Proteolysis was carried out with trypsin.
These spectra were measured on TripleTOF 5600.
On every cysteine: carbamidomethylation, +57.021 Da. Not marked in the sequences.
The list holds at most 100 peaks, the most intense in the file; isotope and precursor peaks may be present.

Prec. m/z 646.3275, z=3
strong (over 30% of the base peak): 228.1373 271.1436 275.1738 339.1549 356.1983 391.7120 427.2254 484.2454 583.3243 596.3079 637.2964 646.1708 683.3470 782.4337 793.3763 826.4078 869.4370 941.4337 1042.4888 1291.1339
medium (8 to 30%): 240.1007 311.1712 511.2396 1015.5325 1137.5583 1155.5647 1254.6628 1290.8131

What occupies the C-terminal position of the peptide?
The residue is lysine (K).

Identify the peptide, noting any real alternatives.
AQAGVQQVLTDETTGYGAK
Confidence: confident
Other possibilities: -

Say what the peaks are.
275.1738  y3
596.3079  y6
826.4078  y8
941.4337  y9
1042.4888  y10
1155.5647  y11
869.4370  y17++
271.1436  b3
427.2254  b5
683.3470  b7
782.4337  b8
1137.5583  y11-H2O
228.1373  internal VQ
356.1983  internal VQQ

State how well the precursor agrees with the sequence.
The m/z should be 646.3252 in theory, so the error is +3.6 ppm.

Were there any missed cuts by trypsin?
None were missed.